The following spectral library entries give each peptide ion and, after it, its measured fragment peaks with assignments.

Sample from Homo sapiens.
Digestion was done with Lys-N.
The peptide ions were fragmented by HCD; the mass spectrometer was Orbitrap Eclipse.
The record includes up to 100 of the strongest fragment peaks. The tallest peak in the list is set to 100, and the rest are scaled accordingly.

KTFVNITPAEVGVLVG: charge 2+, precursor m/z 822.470
120.080 32% imm. F; 129.102 28%; 133.044 6%; 136.075 9%; 141.102 6% int(PA-CO)
155.069 10%; 169.096 6% int(PA); 173.081 7%; 175.107 11% y2; 185.165 21% int(VL-CO)
213.160 21% int(VL); 228.132 6% int(NI); 229.021 28%; 248.230 5%; 270.180 11% y3-H2O
276.471 5%; 298.141 15% int(PAE); 397.209 7% int(PAEV); 399.185 9% int(TPAE); 454.225 8% int(PAEVG)
476.286 7% b4; 484.249 7%; 498.260 7%; 551.299 36% b10++; 553.296 9% int(PAEVGV)
555.286 13%; 563.692 6%; 572.808 12%; 592.322 7% b11-NH3++; 600.833 26% b11++
615.345 13%; 620.833 12% b12-NH3++; 622.343 7%; 629.341 65% b12++; 664.886 8%
678.877 10% b13++; 703.410 23% b6; 804.459 47% b7; 972.556 17% b9; 973.523 7%
1036.521 8%; 1101.594 75% b10; 1200.668 15% b11; 1201.651 7%; 1257.685 100% b12
1356.744 46% b13
How sure: very high, 99%